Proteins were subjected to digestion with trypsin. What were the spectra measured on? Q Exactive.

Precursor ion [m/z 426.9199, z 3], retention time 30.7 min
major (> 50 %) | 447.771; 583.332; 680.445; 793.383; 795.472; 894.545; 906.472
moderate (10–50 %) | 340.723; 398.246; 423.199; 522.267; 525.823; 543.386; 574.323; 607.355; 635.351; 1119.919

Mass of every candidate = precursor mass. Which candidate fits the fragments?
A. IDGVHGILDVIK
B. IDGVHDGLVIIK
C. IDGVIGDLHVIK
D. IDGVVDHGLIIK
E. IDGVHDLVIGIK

D = IDGVVDHGLIIK. Totals of matched b and y ions: 5 for A, 6 for B, 4 for C, 11 for D and 5 for E.

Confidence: 0.99
Fragment matches: y_6^2 (340.72), y_7^2 (398.25), internal DHGL (423.20), y_8^2 (447.77), y_10^2 (525.82), y_5 (543.39), y_11-H2O^2 (574.32), y_11^2 (583.33), y_6 (680.45), b_8 (793.38), y_7 (795.47), y_8 (894.55), b_9 (906.47)